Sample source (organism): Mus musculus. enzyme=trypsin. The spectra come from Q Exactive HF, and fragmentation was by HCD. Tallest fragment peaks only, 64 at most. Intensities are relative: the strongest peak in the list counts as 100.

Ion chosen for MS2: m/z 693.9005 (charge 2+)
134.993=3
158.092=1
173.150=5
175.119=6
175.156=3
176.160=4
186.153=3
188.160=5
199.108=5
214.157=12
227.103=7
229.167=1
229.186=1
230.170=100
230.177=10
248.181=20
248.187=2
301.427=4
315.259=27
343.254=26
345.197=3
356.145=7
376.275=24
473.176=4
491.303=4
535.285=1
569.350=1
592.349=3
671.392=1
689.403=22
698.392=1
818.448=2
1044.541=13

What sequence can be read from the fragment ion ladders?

Precursor: m/z 693.9005; charge: 2+; neutral mass: 1385.786 Da.

y series, reading in from the C-terminus, initial value water plus a proton (19.018):
y1 376.275: +357.257 = K(+229.16)
y2 491.303: +115.028 = D
y3 592.349: +101.046 = T
y4 689.403: +97.054 = P
y5 818.448: +129.045 = E
y7 1044.541: +226.093 = perhaps E + P (order unknown)
Beyond the last y ion, up to the whole peptide (MH+): 342.25 = L/I with the terminal +229.16

From the N-terminus, the b series, with one proton (1.007) as its origin:
b1 343.254: +342.247 = L/I with the terminal +229.16
b3 569.350: +226.096 = perhaps E + P (order unknown)
b4 698.392: +129.042 = E

These steps get as far as (tmt)-L{226.096}EPTDK(tmt), leaving the gaps open. L = Leu or Ile.

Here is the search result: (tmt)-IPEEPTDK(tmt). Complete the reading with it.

Gap 226.096 -> PE (226.095)
The whole peptide comes to 1385.781 Da, against 1385.786 measured.

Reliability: confident, 99%
What each peak is:
230.170  cleaved tag
315.259  a1
343.254  b1
356.145  int. PEE
376.275  y1
491.303  y2
569.350  b3
592.349  y3
671.392  y4-H2O
689.403  y4
698.392  b4
818.448  y5
1044.541  y7